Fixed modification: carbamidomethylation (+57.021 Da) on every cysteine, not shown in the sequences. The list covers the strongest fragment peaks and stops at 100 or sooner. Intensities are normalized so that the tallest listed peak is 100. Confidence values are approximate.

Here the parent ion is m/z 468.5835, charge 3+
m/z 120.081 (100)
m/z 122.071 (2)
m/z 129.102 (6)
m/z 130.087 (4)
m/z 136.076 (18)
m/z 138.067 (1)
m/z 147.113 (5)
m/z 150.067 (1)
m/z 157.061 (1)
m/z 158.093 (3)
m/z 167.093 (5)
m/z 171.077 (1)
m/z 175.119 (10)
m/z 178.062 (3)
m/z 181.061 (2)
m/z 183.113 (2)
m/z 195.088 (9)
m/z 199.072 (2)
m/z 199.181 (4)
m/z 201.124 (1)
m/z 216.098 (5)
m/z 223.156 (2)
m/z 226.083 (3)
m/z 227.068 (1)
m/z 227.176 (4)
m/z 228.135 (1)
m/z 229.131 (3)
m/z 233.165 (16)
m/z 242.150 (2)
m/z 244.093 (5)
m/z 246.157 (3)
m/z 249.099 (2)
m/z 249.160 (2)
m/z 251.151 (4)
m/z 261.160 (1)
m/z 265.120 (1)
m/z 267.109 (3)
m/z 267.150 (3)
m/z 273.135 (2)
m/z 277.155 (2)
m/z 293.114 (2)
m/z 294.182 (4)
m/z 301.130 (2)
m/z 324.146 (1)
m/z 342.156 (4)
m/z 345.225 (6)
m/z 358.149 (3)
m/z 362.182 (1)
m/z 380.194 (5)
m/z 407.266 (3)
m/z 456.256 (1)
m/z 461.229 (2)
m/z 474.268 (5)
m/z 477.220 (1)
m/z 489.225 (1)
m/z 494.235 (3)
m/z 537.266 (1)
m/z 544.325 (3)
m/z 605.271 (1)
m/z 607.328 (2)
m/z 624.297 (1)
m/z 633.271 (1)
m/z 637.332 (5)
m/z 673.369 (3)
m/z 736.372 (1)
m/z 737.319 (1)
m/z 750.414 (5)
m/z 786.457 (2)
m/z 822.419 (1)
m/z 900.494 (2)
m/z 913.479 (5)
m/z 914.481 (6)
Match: FINENLEHLFK, probability 99%
Modifications: none | Molecular formula: C66H98N16O18 | Theoretical neutral mass: 1402.7245 Da | Share of listed intensity explained: 56% | Bonds covered: 8 of 10 | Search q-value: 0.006 | Protein match: Transcriptional regulator, TetR family (TDE_0332, Q73QW1) | Protein positions: 136-146 | Species: Treponema denticola
Fragment ions: 120.08: Imm-F; 233.17: a2; 129.10: y1-H2O; 147.11: y1; 216.10: internal NE-CO; 380.19: internal LEH; 244.09: internal NE; 294.18: y2; 130.09: y1-NH3; 251.15: internal HL; 544.33: y4; 267.11: internal EH; 226.08: internal NE-H2O; 407.27: y3; 494.24: internal NLEH; 673.37: y5; 223.16: internal HL-CO; 277.16: y2-NH3; 900.49: y7; 249.10: internal EH-H2O; 786.46: y6; 362.18: internal LEH-H2O; 261.16: b2; 228.14: internal IN

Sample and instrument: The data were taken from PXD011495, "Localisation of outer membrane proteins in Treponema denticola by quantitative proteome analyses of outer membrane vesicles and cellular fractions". Organism(s): Treponema denticola ATCC 35405. Experimental condition: strain: ATCC 35405. Digestion enzyme: trypsin. The fragmentation method was HCD, and the measurements were made on Q Exactive.